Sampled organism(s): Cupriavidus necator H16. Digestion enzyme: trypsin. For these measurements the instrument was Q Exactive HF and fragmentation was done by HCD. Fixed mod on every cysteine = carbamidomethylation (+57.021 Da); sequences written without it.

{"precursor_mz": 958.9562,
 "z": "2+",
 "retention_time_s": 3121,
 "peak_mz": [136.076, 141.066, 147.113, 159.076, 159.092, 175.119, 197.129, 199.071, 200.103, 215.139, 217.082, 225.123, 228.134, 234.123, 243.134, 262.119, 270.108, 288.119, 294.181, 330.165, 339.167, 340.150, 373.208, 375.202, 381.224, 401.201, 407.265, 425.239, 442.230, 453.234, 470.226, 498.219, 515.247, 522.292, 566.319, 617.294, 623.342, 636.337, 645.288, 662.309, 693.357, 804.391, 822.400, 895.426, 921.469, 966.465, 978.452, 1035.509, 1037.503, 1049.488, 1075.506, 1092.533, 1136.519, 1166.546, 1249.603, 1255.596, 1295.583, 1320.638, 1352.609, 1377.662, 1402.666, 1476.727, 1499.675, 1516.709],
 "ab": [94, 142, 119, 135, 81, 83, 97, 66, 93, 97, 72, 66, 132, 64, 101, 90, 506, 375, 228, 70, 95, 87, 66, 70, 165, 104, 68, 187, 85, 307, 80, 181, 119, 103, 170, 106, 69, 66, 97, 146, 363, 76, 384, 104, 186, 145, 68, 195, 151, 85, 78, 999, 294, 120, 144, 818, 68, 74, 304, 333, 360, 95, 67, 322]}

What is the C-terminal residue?
Lysine (K).

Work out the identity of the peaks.
136.076  Imm-Y
141.066  b(2)-H2O
147.113  y(1)
159.076  b(2)
199.071  int. SE-H2O
215.139  int. EL-CO
217.082  int. SE
225.123  int. EL-H2O
228.134  int. LN
234.123  int. NF-CO
243.134  int. EL
262.119  int. NF
270.108  b(3)-H2O
288.119  b(3)
294.181  y(2)
330.165  int. SEL
373.208  a(4)
375.202  int. LNF
401.201  b(4)
407.265  y(3)
498.219  b(5)-NH3
515.247  b(5)
522.292  y(4)
636.337  y(5)
645.288  b(6)-NH3
662.309  b(6)
693.357  y(6)
804.391  y(7)-H2O
822.400  y(7)
921.469  y(8)
1035.509  y(9)
1075.506  y(10)-NH3
1092.533  y(10)
1255.596  y(11)
1402.666  y(12)
1499.675  y(13)-NH3
1516.709  y(13)

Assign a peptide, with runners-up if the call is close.
#1 ASELNFYGNVEGNDIFK - 99%